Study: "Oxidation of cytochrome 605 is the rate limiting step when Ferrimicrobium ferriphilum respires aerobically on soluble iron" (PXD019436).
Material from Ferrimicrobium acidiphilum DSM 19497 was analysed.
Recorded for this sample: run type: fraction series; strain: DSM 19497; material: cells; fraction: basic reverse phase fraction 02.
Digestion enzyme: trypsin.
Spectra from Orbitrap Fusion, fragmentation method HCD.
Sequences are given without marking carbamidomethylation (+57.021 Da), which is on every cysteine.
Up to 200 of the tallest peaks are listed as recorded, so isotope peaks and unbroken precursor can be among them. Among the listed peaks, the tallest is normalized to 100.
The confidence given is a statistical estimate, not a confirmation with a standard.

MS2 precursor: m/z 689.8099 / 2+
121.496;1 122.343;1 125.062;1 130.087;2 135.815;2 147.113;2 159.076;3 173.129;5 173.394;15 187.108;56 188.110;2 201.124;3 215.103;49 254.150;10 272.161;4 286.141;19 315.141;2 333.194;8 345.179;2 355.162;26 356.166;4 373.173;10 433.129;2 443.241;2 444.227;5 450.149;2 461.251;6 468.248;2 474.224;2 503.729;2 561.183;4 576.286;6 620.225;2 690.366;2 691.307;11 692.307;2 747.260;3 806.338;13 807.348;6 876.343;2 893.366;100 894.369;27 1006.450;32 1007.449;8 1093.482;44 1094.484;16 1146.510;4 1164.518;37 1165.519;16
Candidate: DVASISDDDQWK (prob. 99%)
PTMs: none
Theoretical neutral mass: 1377.6048 Da
Error: +0.3 ppm
Explained intensity: 90%
Bond coverage: 8 of 11
Protein: Aspartyl/asparaginyl beta-hydroxylase (FEAC_21390, A0A0D8FS92)
Protein's organism: Ferrimicrobium acidiphilum
Observed mass: 1377.605 Da
Assigned peaks: 130.087 y1-NH3, 147.113 y1, 159.076 int(AS), 173.129 int(SI-CO), 187.108 a2, 188.110 a2 M+1, 201.124 int(SI), 215.103 b2, 254.150 int(ASI-H2O), 272.161 int(ASI), 286.141 b3, 333.194 y2, 345.179 a4, 355.162 b4-H2O, 356.166 b4-H2O M+1, 373.173 b4, 443.241 y3-H2O, 444.227 y3-NH3, 461.251 y3, 468.248 b5-H2O, 503.729 y8(2+), 806.338 y6, 807.348 y6 M+1, 876.343 y7-NH3, 893.366 y7, 894.369 y7 M+1, 1006.450 y8, 1007.449 y8 M+1, 1093.482 y9, 1094.484 y9 M+1, 1146.510 y10-H2O, 1164.518 y10, 1165.519 y10 M+1